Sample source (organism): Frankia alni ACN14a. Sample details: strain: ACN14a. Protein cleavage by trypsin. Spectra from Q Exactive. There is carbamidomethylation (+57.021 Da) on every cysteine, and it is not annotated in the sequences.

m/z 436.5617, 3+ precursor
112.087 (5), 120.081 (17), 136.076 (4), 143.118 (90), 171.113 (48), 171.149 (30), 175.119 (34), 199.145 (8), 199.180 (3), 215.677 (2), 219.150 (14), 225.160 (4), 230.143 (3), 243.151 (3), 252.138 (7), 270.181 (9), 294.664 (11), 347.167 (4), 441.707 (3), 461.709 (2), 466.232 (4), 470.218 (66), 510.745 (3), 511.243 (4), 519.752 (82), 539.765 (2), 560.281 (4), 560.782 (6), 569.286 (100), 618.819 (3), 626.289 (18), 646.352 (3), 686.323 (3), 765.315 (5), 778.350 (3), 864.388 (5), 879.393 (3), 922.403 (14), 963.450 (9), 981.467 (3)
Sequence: AVVVGSYERGDR
Estimated probability: 0.99
Molecular formula: C55H90N18O19
Calculated monoisotopic mass: 1306.6630 Da
Mass error: +0.2 ppm
Bond coverage: 8 of 11
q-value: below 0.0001
Source protein: Transcriptional regulator (DNA-binding protein) (FRAAL5240, Q0RF75)
Protein's organism: Frankia alni
Peak identities: 112.09: R-NH3 immonium | 136.08: Y immonium | 143.12: a2 | 171.11: b2 | 171.15: internal VV-CO | 175.12: y1 | 199.15: internal VV | 252.14: y4^2+ | 270.18: b3 | 347.17: y3 | 441.71: y7^2+ | 461.71: y8-NH3^2+ | 470.22: y8^2+ | 510.75: y9-H2O^2+ | 511.24: y9-NH3^2+ | 519.75: y9^2+ | 560.28: y10-H2O^2+ | 560.78: y10-H2O^2+ isotope | 569.29: y10^2+ | 618.82: y11^2+ | 778.35: y6-NH3 | 922.40: y8-NH3